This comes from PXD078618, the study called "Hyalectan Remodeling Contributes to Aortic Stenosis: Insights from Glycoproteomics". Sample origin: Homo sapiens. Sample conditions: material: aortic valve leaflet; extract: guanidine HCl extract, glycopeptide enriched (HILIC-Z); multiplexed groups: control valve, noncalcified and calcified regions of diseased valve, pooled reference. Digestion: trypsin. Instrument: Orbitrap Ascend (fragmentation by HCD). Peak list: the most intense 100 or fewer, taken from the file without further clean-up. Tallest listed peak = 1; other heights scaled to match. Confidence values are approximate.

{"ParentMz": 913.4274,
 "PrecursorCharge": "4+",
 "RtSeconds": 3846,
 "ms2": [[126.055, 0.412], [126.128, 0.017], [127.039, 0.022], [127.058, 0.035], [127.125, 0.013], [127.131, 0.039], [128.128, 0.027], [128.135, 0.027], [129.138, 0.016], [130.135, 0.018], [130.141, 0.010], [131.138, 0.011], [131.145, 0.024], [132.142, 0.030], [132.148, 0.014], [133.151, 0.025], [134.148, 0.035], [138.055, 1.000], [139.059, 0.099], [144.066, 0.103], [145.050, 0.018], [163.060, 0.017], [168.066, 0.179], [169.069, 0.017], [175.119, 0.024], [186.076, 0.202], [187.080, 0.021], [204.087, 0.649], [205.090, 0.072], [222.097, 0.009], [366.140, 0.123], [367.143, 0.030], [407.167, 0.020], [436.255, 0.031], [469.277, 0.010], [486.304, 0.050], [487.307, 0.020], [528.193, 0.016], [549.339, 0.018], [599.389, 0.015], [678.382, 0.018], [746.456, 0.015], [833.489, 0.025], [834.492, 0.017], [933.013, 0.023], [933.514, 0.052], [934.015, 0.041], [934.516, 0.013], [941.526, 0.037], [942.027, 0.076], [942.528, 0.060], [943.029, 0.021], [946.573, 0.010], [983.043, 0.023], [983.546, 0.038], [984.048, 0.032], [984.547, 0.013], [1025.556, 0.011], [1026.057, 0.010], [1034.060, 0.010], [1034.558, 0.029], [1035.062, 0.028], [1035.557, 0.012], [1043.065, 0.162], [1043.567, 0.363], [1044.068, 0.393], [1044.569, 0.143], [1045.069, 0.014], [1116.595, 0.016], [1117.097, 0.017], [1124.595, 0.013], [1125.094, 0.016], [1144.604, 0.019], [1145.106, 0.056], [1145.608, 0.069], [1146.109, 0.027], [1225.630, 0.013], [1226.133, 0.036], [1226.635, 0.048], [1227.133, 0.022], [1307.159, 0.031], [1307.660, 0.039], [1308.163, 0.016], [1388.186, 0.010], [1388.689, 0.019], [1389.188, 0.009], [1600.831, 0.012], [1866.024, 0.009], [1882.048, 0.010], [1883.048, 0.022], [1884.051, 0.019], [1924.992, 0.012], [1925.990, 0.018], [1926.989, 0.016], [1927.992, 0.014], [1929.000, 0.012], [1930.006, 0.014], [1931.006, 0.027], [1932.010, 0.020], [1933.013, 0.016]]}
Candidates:
#1 (+304.21)-MIENGSLSFLPTLR plus an N-glycan near 1769 Da; its composition is open (highly likely, 90%)
Peak assignments:
- 126.128: reporter ion
- 127.125: reporter ion
- 127.131: reporter ion
- 128.128: reporter ion
- 128.135: reporter ion
- 129.138: reporter ion
- 130.135: reporter ion
- 130.141: reporter ion
- 131.138: reporter ion
- 131.145: reporter ion
- 132.142: reporter ion
- 132.148: reporter ion
- 133.151: reporter ion
- 134.148: reporter ion
- 138.055: ox HexNAc fragment
- 139.059: ox HexNAc fragment M+1
- 144.066: ox HexNAc fragment
- 168.066: ox HexNAc-2H2O
- 169.069: ox HexNAc-2H2O M+1
- 175.119: y1
- 186.076: ox HexNAc-H2O
- 187.080: ox HexNAc-H2O M+1
- 204.087: ox HexNAc
- 205.090: ox HexNAc M+1
- 366.140: ox HexHexNAc
- 367.143: ox HexHexNAc M+1
- 436.255: b1
- 469.277: y4-NH3
- 486.304: y4
- 487.307: y4 M+1
- 528.193: ox Hex2HexNAc
- 549.339: b2
- 599.389: y5
- 678.382: b3
- 746.456: y6
- 833.489: y7
- 834.492: y7 M+1
- 941.526: Y0^2
- 942.027: Y0^2 M+1
- 942.528: Y0^2 M+2
- 943.029: Y0^2 M+3
- 1043.065: Y1^2
- 1043.567: Y1^2 M+1
- 1044.068: Y1^2 M+2
- 1044.569: Y1^2 M+3
- 1144.604: Y2^2
- 1225.630: Y3^2
- 1226.133: Y3^2 M+1
- 1226.635: Y3^2 M+2
- 1227.133: Y3^2 M+3